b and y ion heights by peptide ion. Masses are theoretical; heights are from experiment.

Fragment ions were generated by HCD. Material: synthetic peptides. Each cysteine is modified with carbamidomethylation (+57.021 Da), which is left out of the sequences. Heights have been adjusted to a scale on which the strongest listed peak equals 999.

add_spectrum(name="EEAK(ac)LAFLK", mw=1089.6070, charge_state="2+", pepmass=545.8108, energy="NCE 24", data=[(147.113, 260, "y1"), (259.092, 150, "b2"), (260.197, 220, "y2"), (330.130, 20, "b3"), (381.250, 130, "y6^2"), (407.265, 400, "y3"), (416.768, 460, "y7^2"), (478.302, 729, "y4"), (481.289, 30, "y8^2"), (500.235, 30, "b4"), (591.386, 999, "y5"), (613.319, 20, "b5"), (684.356, 20, "b6"), (761.492, 220, "y6"), (831.425, 20, "b7"), (832.529, 390, "y7"), (961.572, 10, "y8")])

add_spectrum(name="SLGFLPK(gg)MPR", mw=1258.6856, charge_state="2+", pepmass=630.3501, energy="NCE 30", data=[(175.119, 20, "y1"), (201.123, 110, "b2"), (258.145, 130, "b3"), (272.172, 60, "y2"), (371.705, 260, "y5^2"), (403.212, 20, "y3"), (405.213, 120, "b4"), (428.247, 90, "y6^2"), (518.297, 30, "b5"), (645.350, 30, "y4"), (742.403, 999, "y5"), (855.487, 230, "y6"), (1002.555, 50, "y7"), (1059.577, 280, "y8")])

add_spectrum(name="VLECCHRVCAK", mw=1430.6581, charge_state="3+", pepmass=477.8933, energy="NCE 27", data=[(213.160, 90, "b2"), (378.181, 10, "y3"), (465.723, 20, "y7^2"), (477.249, 20, "y4"), (545.739, 170, "y8^2"), (610.260, 999, "y9^2"), (633.350, 10, "y5"), (666.802, 619, "y10^2")])

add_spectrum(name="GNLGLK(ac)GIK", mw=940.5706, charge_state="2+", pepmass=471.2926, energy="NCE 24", data=[(147.113, 140, "y1"), (172.072, 450, "b2"), (260.197, 20, "y2"), (285.156, 150, "b3"), (317.218, 170, "y3"), (342.177, 30, "b4"), (385.760, 320, "y7^2"), (442.782, 40, "y8^2"), (455.261, 10, "b5"), (487.324, 290, "y4"), (600.408, 240, "y5"), (625.367, 10, "b6"), (657.429, 999, "y6"), (770.513, 330, "y7"), (795.472, 40, "b8")])

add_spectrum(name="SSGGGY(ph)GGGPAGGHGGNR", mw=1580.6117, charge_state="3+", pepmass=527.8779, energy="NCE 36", data=[(175.071, 130, "b2"), (175.119, 100, "y1"), (270.635, 110, "y5^2"), (299.146, 100, "y6^2"), (327.657, 220, "y7^2"), (346.183, 80, "y3"), (363.176, 90, "y8^2"), (403.205, 470, "y4"), (411.702, 480, "y9^2"), (440.213, 370, "y10^2"), (468.723, 320, "y11^2"), (497.234, 999, "y12^2"), (540.264, 180, "y5"), (597.285, 250, "y6"), (618.749, 260, "y13^2"), (647.260, 170, "y14^2"), (654.307, 549, "y7"), (675.770, 130, "y15^2"), (704.281, 80, "y16^2"), (725.344, 200, "y8"), (822.397, 230, "y9"), (879.418, 100, "y10"), (936.439, 80, "y11"), (993.461, 160, "y12")])